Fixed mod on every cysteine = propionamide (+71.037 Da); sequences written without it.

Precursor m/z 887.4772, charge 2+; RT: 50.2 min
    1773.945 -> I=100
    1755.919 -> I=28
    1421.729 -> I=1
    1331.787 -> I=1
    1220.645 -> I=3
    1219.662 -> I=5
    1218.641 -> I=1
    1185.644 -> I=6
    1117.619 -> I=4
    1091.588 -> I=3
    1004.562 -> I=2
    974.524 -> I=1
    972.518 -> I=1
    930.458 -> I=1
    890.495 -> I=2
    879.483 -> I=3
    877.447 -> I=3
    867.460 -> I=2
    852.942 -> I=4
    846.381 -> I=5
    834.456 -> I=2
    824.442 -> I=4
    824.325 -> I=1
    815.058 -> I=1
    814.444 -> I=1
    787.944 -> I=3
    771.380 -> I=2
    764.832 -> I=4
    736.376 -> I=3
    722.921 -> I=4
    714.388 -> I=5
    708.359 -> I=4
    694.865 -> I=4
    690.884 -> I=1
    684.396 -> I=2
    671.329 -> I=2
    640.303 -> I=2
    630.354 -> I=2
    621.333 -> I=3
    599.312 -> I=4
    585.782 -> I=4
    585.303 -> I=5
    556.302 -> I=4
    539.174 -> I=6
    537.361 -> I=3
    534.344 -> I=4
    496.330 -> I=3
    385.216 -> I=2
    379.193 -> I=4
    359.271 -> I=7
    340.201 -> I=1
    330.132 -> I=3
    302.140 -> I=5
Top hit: EAELLTNLQHEHIVK, very likely, 90%
Formula: C78H128N22O25
Cleavages seen: 7 of 14
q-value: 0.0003
Observed mass: 1772.940 Da
Order taken from the database: E1-E3, Q9-E11, I13-K15
Ion assignments: 302.140 a3+ | 330.132 b3+ | 359.271 y3+ | 496.330 y4+ | 556.302 b5+ | 708.359 b12++ | 722.921 y12++ | 771.380 b7+ | 814.444 y14-NH3++ | 867.460 b8-NH3+ | 890.495 y7+ | 1117.619 y9+ | 1218.641 y10+

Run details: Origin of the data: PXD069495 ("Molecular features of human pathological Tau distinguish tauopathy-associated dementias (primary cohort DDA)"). Derived from Homo sapiens. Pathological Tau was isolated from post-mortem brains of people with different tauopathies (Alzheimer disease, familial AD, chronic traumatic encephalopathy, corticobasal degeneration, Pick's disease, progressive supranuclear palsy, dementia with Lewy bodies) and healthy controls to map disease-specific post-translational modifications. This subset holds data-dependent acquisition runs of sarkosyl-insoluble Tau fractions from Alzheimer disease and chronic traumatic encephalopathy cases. Cleavage enzyme: trypsin. Instrument = timsTOF Pro.